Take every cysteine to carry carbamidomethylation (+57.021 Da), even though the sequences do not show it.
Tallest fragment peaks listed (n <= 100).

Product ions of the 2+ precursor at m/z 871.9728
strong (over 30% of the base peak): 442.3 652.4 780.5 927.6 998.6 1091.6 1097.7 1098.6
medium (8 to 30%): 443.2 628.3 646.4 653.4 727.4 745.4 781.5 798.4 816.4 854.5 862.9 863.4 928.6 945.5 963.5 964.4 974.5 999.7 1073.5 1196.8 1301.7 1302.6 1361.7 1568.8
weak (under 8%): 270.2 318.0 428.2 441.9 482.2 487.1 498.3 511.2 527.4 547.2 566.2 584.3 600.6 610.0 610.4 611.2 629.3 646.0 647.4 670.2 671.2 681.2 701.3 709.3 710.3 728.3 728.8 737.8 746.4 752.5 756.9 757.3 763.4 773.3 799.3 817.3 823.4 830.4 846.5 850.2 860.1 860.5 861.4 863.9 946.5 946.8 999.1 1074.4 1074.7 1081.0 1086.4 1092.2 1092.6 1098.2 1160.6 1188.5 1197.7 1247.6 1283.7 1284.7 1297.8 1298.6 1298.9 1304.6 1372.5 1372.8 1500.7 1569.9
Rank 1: TESQTVVAFQPLPAVR
How sure: very high
Modified residues: none
Elemental formula: C78H127N21O24
Theoretical neutral mass: 1741.9363 Da
Precursor mass error: -3.0 ppm
Matched intensity: 72%
Residues the ladder does not order: T1-Q4, P13-V15
Peak identities: y(4) 442.3; y(6) 652.4; y(7) 780.5; y(8) 927.6; y(9) 998.6; y(10) 1097.7; y(11) 1196.8; y(12) 1297.8; b(5) 547.2; b(6) 646.4; b(7) 745.4; b(8) 816.4; b(9) 963.5; b(10) 1091.6; b(11) 1188.5; b(12) 1301.7; b(15) 1568.8; b(4)-H2O 428.2; b(6)-H2O 628.3; b(7)-H2O 727.4; b(8)-H2O 798.4; b(9)-H2O 945.5; b(10)-H2O 1073.5; b(12)-H2O 1283.7; a(11) 1160.6; parent-H2O 2+ 862.9; y(4) isotope 443.2; b(6) isotope 647.4; y(6) isotope 653.4; b(7) isotope 746.4; y(7) isotope 781.5; b(8)-H2O isotope 799.3; b(8) isotope 817.3; y(8) isotope 928.6; b(9) isotope 964.4; b(10)-H2O isotope 1074.4; y(11) isotope 1197.7; y(12) isotope 1298.6; b(12) isotope 1302.6; b(15) isotope 1569.9

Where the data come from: Taxon: Prymnesium parvum. Cleaved with trypsin. Fragmentation: CID; instrument: Orbitrap Fusion. Fragments were measured at unit resolution, so match them within 0.5 m/z.